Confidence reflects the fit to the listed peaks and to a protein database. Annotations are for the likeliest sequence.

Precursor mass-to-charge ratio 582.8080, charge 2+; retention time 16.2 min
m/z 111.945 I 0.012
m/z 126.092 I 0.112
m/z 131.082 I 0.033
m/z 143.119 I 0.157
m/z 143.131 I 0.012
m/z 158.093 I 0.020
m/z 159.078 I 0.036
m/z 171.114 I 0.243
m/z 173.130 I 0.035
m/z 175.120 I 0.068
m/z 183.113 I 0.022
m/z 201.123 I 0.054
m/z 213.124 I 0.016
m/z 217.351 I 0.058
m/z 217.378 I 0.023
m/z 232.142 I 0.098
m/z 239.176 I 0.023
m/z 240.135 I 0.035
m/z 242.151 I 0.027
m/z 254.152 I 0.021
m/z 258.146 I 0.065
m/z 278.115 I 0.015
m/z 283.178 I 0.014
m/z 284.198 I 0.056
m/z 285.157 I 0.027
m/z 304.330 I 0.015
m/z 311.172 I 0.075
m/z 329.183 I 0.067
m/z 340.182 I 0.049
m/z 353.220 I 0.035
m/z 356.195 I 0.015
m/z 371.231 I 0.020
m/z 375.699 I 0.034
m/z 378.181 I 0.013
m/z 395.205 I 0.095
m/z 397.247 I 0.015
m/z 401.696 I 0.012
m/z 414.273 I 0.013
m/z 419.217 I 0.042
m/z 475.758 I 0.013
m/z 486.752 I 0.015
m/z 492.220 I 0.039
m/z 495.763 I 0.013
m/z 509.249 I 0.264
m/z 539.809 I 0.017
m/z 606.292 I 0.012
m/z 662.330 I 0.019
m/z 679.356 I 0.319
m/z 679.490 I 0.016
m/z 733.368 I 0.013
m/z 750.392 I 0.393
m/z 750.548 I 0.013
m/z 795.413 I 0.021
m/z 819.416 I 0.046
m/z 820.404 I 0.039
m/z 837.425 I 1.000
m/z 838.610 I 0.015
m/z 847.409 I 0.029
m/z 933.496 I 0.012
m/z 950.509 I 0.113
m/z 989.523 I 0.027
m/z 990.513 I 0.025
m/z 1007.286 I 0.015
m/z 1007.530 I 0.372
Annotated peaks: y4 at 509.249 | b2 at 171.114 | a2 at 143.119 | y2 at 232.142 | y3 at 395.205 | y1 at 175.120 | int GLSA at 329.183 | int GLS at 258.146 | b3 at 284.198 | y4-NH3 at 492.220 | int GLS-H2O at 240.135 | b4-H2O at 353.220 | y1-NH3 at 158.093 | b4 at 371.231 | b9-H2O^2 at 486.752 | y3-NH3 at 378.181
Best hit: LGLSAK[+86.0004]NYGR
How sure: high, 99%
Modified residues: malonylation on K6
Elemental formula: C50H81N15O17
Monoisotopic mass: 1163.5935 Da
Bonds covered: 7 of 9

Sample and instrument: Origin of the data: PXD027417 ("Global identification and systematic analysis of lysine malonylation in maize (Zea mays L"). The biological source of the sample is Zea mays. Sample conditions: strain: Qingnong-11; material: young leaves; time: four-leaf stage; setting: greenhouse, 25 °C; extract: anti-malonyllysine antibody enrichment of tryptic peptides. Digestion: trypsin. Fragmentation: HCD; instrument: Q Exactive Plus.